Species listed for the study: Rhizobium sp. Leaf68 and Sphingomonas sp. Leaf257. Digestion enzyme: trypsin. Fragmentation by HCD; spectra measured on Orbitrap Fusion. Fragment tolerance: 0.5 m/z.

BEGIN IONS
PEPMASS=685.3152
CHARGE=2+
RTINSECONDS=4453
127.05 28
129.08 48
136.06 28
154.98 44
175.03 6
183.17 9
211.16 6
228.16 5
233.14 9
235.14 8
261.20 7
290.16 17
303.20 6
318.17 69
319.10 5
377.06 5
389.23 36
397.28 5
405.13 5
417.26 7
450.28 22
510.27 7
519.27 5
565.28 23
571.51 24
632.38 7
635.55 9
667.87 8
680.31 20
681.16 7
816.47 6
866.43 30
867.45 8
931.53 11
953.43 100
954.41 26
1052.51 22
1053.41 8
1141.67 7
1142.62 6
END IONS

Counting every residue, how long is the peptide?
Length: 12 residues.

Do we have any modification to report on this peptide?
None.

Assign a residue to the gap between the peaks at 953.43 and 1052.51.
The spacing comes out at 99.08. That corresponds to valine (V), residue mass 99.07.

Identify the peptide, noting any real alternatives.
1) GPYVSWDDFAGR - 99%

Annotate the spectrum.
175.03 y1, 303.20 y3, 450.28 y4, 565.28 y5, 680.31 y6, 866.43 y7, 953.43 y8, 1052.51 y9, 154.98 b2, 318.17 b3, 417.26 b4, 127.05 a2, 290.16 a3, 389.23 a4, 136.06 Y immonium, 681.16 y6 iso1, 867.45 y7 iso1, 954.41 y8 iso1, 1053.41 y9 iso1

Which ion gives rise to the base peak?
The identity of the m/z 953.43 peak is y8: the last 8 residues (SWDDFAGR), charge 1+.

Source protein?
Histidine triad nucleotide-binding protein (N4G62_02070, A0ABU5LLK4, Sphingomonas sanguinis), residues 54 to 65.

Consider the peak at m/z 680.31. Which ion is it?
m/z 680.31 is assigned as y6, that is, the last 6 residues (DDFAGR), charge 1+.

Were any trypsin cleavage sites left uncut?
Zero missed sites.